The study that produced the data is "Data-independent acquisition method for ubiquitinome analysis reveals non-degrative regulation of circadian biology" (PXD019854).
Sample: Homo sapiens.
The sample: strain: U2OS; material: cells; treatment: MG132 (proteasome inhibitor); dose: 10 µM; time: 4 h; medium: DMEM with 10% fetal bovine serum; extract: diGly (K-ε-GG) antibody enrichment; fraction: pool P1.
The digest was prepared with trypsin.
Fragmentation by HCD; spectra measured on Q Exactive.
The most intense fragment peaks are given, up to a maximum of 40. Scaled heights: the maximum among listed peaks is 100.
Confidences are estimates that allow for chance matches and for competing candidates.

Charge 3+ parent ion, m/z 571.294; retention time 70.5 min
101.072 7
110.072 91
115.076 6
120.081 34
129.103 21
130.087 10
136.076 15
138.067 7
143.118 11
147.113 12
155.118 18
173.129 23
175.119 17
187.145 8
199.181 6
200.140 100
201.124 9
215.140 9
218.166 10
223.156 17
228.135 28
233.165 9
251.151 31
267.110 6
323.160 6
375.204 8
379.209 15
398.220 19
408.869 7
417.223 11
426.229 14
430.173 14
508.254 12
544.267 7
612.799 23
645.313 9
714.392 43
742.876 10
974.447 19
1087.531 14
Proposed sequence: (+57.02)-GIFLHLSNQHEFGR (more likely than not)
Neutral mass: 1710.860 Da
Fragment matches: 175.119 (y1+), 379.209 (y3+), 508.254 (y4+), 645.313 (y5+), 323.160 (y5++), 974.447 (y8+), 1087.531 (y9+), 544.267 (y9++), 612.799 (y10++), 742.876 (y12++), 228.135 (b2+), 375.204 (b3+), 200.140 (a2+), 173.129 (int(LS-CO)), 201.124 (int(LS)), 223.156 (int(LH-CO)), 251.151 (int(LH)), 267.110 (int(HE)), 398.220 (int(FLH)), 101.072 (immonium Q), 110.072 (immonium H), 120.081 (immonium F)